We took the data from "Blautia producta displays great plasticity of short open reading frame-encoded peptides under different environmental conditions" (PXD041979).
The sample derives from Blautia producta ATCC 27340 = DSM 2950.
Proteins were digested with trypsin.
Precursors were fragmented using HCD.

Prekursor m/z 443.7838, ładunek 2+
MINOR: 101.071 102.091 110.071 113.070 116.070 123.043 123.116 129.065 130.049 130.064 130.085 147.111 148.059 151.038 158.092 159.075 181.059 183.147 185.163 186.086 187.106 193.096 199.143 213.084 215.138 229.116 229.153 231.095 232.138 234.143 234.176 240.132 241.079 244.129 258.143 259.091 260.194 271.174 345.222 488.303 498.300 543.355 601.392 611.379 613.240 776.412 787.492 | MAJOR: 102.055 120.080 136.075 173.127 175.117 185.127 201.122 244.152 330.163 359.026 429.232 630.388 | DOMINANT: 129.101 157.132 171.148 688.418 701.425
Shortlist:
1. VVSLEVIK - confident
PTMs: none | Calculated monoisotopic mass: 885.5535 Da | Explained intensity: 32% | Backbone bonds with an ion: 6 of 7 | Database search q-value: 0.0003 | Measured neutral mass: 885.553 Da
Marked peaks:
147.111	y1
260.194	y2
488.303	y4
601.392	y5
688.418	y6
787.492	y7
199.143	b2
129.101	y1-18
130.085	y1-17
171.148	a2
330.163	internal-SLE
429.232	internal-VSLE
102.055	imm. E